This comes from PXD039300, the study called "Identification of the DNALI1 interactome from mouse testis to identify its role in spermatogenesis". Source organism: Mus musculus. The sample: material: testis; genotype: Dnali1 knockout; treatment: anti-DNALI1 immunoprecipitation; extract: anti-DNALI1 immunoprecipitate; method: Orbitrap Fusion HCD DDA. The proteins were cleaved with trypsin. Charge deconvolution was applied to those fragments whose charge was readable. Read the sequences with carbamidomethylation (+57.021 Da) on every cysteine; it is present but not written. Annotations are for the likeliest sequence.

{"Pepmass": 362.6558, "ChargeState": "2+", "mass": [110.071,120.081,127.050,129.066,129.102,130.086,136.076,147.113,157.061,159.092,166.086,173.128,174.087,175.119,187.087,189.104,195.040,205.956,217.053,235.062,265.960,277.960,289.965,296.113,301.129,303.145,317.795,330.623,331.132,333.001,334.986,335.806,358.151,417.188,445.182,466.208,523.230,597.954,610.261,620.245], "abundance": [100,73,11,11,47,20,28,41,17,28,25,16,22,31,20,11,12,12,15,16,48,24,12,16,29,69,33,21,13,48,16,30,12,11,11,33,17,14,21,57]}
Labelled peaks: 175.119: y1 +R | 523.230: y4 +TCS | 610.261: y5 +S | 174.087: a3
Best candidate: GGSTCSR, 30%; or GGSGGSM[Oxidation]R, 30%